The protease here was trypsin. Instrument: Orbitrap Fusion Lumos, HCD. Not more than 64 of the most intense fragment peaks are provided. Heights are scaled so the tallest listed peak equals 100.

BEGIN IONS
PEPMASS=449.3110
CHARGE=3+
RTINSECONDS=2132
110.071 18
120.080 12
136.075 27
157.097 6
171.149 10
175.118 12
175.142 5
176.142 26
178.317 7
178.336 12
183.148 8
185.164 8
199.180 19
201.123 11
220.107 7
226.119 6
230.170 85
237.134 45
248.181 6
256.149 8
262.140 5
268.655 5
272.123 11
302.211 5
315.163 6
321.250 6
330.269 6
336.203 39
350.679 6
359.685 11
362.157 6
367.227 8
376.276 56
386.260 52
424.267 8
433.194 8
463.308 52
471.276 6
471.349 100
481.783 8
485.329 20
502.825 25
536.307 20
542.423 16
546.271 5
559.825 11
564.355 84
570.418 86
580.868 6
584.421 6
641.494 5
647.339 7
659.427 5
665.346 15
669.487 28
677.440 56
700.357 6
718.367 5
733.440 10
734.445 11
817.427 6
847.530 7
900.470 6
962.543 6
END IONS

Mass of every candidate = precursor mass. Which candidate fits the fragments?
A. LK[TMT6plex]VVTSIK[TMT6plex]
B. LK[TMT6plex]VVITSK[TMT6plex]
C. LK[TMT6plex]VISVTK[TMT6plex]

Select B (LK[TMT6plex]VVITSK[TMT6plex]). Looking at matched b and y ions, we get 5 for A, 7 for B and 3 for C.

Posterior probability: 99%
Ion assignments:
  230.17 tag ion
  376.28 y1
  463.31 y2
  471.35 b2
  542.42 a3
  564.36 y3
  570.42 b3
  641.49 a4
  659.43 y4-H2O
  669.49 b4
  677.44 y4